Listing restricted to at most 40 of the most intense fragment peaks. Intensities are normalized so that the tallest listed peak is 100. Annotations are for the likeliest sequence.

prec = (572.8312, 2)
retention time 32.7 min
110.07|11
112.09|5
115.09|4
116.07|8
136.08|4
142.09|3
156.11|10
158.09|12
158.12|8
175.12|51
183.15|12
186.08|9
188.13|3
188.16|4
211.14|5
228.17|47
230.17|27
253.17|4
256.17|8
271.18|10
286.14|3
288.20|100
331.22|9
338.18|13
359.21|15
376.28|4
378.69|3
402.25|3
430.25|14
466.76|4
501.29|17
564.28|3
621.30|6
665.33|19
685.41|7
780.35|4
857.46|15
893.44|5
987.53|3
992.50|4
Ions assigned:
175.12 y1
288.20 y2
359.21 b1
430.25 b2
501.29 b3
685.41 b5
857.46 b7
158.09 y1-NH3
271.18 y2-NH3
331.22 a1
402.25 a2
256.17 int(AAL)
286.14 int(LGD)
112.09 R-NH3 immonium
230.17 whole tag
Possible identities: {"(+229.16)-EAAALGDIR": 0.99}
Calculated monoisotopic mass: 1143.6451 Da
Error: +2.4 ppm
Intensity explained: 60%
Taxon: Mus musculus
Measured neutral mass: 1143.648 Da
Residues whose order the peaks leave open: A4-L5, G6-D7

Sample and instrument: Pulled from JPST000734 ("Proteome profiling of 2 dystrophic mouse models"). The sample material stems from Mus musculus. The sample: strain: C57BL/6 background; material: tibialis anterior muscle; health: mixed: healthy and Duchenne muscular dystrophy models; time: 80 weeks of age; multiplexed genotypes: wild type, mdx, mdx52 (3 mice each); fraction: IEF fraction 31. Enzymatic digestion was performed using trypsin. Acquired on Q Exactive with HCD.